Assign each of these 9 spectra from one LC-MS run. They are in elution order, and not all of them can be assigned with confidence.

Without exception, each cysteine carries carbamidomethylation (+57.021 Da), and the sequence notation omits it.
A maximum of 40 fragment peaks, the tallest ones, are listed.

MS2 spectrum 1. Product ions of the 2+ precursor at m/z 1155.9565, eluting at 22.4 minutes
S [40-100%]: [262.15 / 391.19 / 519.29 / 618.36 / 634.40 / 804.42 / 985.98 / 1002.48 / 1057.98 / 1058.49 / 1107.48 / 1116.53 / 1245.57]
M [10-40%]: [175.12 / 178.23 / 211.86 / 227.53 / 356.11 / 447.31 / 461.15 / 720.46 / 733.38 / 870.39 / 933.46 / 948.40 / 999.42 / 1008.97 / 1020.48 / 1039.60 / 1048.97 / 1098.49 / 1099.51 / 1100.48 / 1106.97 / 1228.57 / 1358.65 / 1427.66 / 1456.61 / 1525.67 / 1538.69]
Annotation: 175.12 y1 | 262.15 y2 | 391.19 y3 | 519.29 y4 | 618.36 y5 | 733.38 y6 | 804.42 y7 | 933.46 y8 | 1456.61 y12 | 1002.48 y9-98 | 1116.53 y10-98 | 1245.57 y11-98 | 1358.65 y12-98 | 1525.67 y13-98 | 870.39 b8-98 | 999.42 b9-98 | 1106.97 precursor-98^2 | 461.15 int(SEED) | 1107.48 precursor-98^2 M+1
Peptide: VSEEDQS[Phospho]LENS[Phospho]EADVKESR, probability 0.65 / VS[Phospho]EEDQSLENS[Phospho]EADVKESR, probability 0.35
These differ only in where the modification sits.
Protein: ATP-binding cassette sub-family A member 2 (Abca2, P41234) | Protein positions: 1321-1339

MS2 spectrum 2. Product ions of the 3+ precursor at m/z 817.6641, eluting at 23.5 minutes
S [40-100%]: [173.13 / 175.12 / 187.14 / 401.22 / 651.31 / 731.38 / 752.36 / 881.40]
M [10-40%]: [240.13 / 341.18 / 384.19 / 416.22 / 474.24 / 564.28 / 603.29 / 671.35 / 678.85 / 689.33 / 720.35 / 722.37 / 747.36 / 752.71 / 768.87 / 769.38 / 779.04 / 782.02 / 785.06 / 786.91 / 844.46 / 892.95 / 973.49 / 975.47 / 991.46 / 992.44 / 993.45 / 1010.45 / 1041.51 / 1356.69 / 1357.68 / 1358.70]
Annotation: 175.12 y1 | 401.22 y3 | 564.28 y4 | 651.31 y5 | 752.36 y6 | 881.40 y7 | 1010.45 y8 | 384.19 y3-17 | 992.44 y8-18 | 769.38 b7-17 | 187.14 a2
Peptide: TLQKEADEEDS[Phospho]DEETSYPER, probability 0.45 / T[Phospho]LQKEADEEDSDEETSYPER, probability 0.45
These differ only in where the modification sits.
Protein: Mitochondrial transcription rescue factor 1 (Mtres1, Q9CQF4) | Protein positions: 96-115

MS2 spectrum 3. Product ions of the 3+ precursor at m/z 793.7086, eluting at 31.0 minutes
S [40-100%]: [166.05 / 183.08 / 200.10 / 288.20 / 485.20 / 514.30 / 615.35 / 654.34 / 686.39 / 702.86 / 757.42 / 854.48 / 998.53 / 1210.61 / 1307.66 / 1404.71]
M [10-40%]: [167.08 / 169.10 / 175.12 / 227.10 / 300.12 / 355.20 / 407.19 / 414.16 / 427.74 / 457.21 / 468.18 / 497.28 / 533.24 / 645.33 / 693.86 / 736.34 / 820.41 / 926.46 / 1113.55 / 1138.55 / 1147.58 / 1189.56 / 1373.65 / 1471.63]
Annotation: 175.12 y1 | 288.20 y2 | 1189.56 y11-98
Peptide: SGMLLTGFITAAAS[Phospho]ETPVPS[Phospho]LR, probability 0.25 / SGMLLTGFITAAAS[Phospho]ET[Phospho]PVPSLR, probability 0.20 / SGMLLTGFITAAASET[Phospho]PVPS[Phospho]LR, probability 0.15
These differ only in where the modification sits.

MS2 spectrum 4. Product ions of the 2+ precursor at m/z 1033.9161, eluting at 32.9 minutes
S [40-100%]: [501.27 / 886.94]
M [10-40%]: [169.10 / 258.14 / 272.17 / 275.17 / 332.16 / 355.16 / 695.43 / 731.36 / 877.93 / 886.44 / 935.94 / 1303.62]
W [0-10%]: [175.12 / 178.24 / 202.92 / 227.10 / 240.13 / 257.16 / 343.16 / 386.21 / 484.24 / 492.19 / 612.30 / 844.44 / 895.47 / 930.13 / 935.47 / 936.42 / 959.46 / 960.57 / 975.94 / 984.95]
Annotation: 275.17 y2 | 501.27 y4 | 731.36 y6 | 844.44 y7 | 959.46 y8 | 343.16 b4 | 257.16 y2-18 | 258.14 y2-17 | 386.21 y3-18 | 484.24 y4-17 | 612.30 y5-18 | 1303.62 y12-98 | 332.16 int(PAY) | 355.16 int(PEQ) | 492.19 int(PAYC)
Peptide: SSPAYCTS[Phospho]SSDITEPEQK, probability 0.35 / SSPAYCTSS[Phospho]SDITEPEQK, probability 0.20 / SSPAYCT[Phospho]SSSDITEPEQK, probability 0.15 / SSPAYCTSSS[Phospho]DITEPEQK, probability 0.15
These differ only in where the modification sits.
Protein: Ras/Rap GTPase-activating protein SynGAP (Syngap1, F6SEU4) | Protein positions: 816-833

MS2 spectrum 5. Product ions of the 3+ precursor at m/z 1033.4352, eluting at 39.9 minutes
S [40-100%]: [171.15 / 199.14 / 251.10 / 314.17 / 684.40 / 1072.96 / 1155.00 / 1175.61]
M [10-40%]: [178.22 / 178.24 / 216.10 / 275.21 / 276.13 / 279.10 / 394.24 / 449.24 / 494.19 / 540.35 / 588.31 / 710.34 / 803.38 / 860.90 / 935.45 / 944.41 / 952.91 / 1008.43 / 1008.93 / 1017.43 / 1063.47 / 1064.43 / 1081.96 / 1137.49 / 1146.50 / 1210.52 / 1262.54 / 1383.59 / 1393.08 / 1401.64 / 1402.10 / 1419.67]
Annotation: 275.21 y2 | 540.35 y5 | 684.40 y7 | 1175.61 y11 | 588.31 y11^2 | 1419.67 y13 | 710.34 y13^2 | 803.38 y15^2 | 860.90 y16^2 | 1393.08 y24^2 | 199.14 b2 | 314.17 b3 | 952.91 y18-98^2 | 1017.43 y19-98^2 | 1155.00 y21-98^2 | 1262.54 y23-98^2 | 171.15 a2 | 216.10 int(SQ) | 251.10 int(YS) | 276.13 int(QF) | 279.10 int(DY) | 394.24 int(PPAK) | 494.19 int(DYSQ)
Peptide: VVDYSQFQES[Phospho]DDADEDYGRDSGPPAKK, probability 0.99
Modifications: phosphorylation on S10 | Chemical formula: C128H189N34O54P | Calculated mass: 3097.2826 Da | Explained intensity: 70% | Protein: Nuclear ubiquitous casein and cyclin-dependent kinase substrate 1 (Nucks1, Q80XU3) | Protein positions: 10-36

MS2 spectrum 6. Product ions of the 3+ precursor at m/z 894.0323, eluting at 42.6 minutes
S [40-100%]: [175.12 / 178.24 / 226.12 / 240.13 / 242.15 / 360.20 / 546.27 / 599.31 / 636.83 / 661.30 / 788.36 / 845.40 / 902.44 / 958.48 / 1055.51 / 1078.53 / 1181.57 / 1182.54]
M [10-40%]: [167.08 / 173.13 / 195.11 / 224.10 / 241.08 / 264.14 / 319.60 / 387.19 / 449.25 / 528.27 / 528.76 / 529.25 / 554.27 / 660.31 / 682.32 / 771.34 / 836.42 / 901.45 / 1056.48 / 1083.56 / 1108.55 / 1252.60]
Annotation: 175.12 y1 | 360.20 y3 | 546.27 y5 | 660.31 y6 | 788.36 y7 | 901.45 y8 | 958.48 y9 | 1055.51 y10 | 528.27 y10^2 | 242.15 b2 | 771.34 y7-17 | 1181.57 y12-98 | 1252.60 y13-98
Peptide: LQSTEFS[Phospho]PSGSEAGS[Phospho]PGLQNGEGQR, probability 0.60 / LQSTEFSPS[Phospho]GSEAGS[Phospho]PGLQNGEGQR, probability 0.10 / LQS[Phospho]TEFSPSGSEAGS[Phospho]PGLQNGEGQR, probability 0.10 / LQST[Phospho]EFSPSGSEAGS[Phospho]PGLQNGEGQR, probability 0.05
These differ only in where the modification sits.
Protein: Dematin (Dmtn, Q9WV69) | Protein positions: 301-325

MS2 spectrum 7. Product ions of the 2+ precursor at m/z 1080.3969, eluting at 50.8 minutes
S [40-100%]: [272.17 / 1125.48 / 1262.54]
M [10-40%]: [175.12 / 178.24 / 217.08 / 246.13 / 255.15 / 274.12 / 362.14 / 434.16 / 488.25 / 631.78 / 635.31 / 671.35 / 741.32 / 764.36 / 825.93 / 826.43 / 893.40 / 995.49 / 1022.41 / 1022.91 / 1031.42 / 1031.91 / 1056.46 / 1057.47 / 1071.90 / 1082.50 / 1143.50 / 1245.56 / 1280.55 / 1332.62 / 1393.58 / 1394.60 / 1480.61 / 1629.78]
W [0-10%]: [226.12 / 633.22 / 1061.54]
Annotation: 175.12 y1 | 272.17 y2 | 488.25 y4 | 635.31 y5 | 764.36 y6 | 893.40 y7 | 1056.46 y8 | 217.08 b2 | 255.15 y2-17 | 1125.48 y9-98 | 1262.54 y10-98 | 631.78 y10-98^2 | 1393.58 y11-98 | 1480.61 y12-98 | 362.14 b3-18 | 1031.42 precursor-98^2 | 1071.90 precursor-17^2 | 1057.47 y8 M+1
Peptide: ESYSDSMHS[Phospho]YEEFSEPR, probability 0.95
Modifications: phosphorylation on S9 | Chemical formula: C88H123N22O38PS | Calculated mass: 2158.7827 Da | Explained intensity: 58% | Protein: Protein unc-13 homolog A (Unc13a, Q4KUS2) | Protein positions: 236-252

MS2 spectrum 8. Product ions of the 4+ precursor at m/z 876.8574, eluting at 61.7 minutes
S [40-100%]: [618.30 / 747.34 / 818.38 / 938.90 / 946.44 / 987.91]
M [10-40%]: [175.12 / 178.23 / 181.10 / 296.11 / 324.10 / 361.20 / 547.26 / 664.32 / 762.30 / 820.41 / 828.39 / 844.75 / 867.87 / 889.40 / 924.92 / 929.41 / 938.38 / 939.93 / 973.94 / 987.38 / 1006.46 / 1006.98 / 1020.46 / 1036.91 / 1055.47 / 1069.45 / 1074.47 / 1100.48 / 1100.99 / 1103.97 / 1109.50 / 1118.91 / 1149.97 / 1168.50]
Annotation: 175.12 y1 | 361.20 y2 | 547.26 y4 | 618.30 y5 | 747.34 y6 | 818.38 y7 | 946.44 y8 | 1109.50 y9 | 987.38 b19^2 | 1036.91 b20^2 | 929.41 y8-17 | 1100.48 y19-18^2 | 762.30 b7-98 | 938.38 b19-98^2 | 987.91 b20-98^2 | 1069.45 b21-98^2 | 296.11 int(YC-28) | 324.10 int(YC)
Peptide: SGS[Phospho]RPQS[Phospho]PSGDAESRGDAAVYCYQAEAGEWR, probability 0.35 / SGSRPQS[Phospho]PSGDAES[Phospho]RGDAAVYCYQAEAGEWR, probability 0.15 / S[Phospho]GSRPQS[Phospho]PSGDAESRGDAAVYCYQAEAGEWR, probability 0.15 / SGS[Phospho]RPQSPSGDAES[Phospho]RGDAAVYCYQAEAGEWR, probability 0.10
These differ only in where the modification sits.

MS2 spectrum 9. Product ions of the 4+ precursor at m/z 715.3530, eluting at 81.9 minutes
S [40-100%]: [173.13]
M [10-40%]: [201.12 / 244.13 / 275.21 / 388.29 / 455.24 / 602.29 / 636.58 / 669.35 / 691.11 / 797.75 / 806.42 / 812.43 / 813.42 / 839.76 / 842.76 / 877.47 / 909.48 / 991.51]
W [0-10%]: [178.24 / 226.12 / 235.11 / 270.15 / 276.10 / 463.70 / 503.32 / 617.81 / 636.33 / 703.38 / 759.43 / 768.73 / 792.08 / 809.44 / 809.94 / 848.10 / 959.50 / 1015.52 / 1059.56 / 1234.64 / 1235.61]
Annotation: 275.21 y2 | 388.29 y3 | 503.32 y4 | 806.42 y7 | 877.47 y8 | 991.51 y9 | 1234.64 y11 | 617.81 y11^2 | 759.43 y14^2 | 1235.61 y22^2 | 201.12 b2 | 270.15 b3-18 | 173.13 a2 | 244.13 int(DK)
Peptide: SLSTSGES[Phospho]LYHVLGLDKNATSDDIKK, probability 0.30 / SLSTS[Phospho]GESLYHVLGLDKNATSDDIKK, probability 0.20 / SLS[Phospho]TSGESLYHVLGLDKNATSDDIKK, probability 0.20 / SLSTSGESLY[Phospho]HVLGLDKNATSDDIKK, probability 0.15
These differ only in where the modification sits.
Protein: DnaJ homolog subfamily C member 5 (Dnajc5, P60904) | Protein positions: 8-33

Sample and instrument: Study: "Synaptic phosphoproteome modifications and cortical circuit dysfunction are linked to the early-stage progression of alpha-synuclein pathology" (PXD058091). Sample: Mus musculus. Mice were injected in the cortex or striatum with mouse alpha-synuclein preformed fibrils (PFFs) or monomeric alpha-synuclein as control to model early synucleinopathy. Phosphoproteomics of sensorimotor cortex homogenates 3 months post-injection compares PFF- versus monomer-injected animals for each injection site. The sample: strain: C57; material: sensorimotor cortex homogenate; treatment: monomeric alpha-synuclein (control); time: 3 months post-injection; extract: phosphopeptide enrichment (PolyMAC). Proteolysis: trypsin. The peptide ions were fragmented by HCD; the mass spectrometer was Orbitrap Fusion Lumos.